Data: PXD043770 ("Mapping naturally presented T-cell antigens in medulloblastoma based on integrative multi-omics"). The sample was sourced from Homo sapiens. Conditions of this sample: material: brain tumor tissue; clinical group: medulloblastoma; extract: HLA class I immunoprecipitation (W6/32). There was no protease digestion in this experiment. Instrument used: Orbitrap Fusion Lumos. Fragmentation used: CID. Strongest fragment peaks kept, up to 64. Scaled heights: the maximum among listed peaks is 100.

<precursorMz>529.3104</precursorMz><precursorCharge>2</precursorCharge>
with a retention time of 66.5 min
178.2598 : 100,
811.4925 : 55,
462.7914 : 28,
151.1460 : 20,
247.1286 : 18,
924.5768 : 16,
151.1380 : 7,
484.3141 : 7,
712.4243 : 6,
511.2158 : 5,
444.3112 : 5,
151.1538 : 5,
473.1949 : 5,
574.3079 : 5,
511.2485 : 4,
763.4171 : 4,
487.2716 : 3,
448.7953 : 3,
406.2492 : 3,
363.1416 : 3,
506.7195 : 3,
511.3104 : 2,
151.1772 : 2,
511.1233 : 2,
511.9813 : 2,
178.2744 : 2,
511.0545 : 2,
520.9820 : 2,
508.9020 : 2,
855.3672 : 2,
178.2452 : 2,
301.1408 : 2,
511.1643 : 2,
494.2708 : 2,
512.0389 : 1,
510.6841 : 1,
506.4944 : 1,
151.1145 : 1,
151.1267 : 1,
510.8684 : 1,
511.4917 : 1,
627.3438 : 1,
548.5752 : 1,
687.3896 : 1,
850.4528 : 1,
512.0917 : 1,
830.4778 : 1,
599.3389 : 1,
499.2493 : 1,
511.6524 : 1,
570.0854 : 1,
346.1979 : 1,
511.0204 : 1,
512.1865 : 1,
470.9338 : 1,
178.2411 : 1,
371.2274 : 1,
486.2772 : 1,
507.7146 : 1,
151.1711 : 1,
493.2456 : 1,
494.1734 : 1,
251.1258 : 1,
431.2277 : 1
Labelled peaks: {"247.1286": "y2 +LD", "346.1979": "y3 +V", "574.3079": "y5 +DL", "687.3896": "y6 +I", "371.2274": "b3 +KEI", "484.3141": "b4 +I", "599.3389": "b5 +D", "712.4243": "b6 +L", "811.4925": "b7 +V", "406.2492": "b7^2", "924.5768": "b8 +L", "462.7914": "b8^2"}
Ranking:
* KEIIDLVLD	firm, 99%
Modified residues: none
Measured neutral mass: 1056.606 Da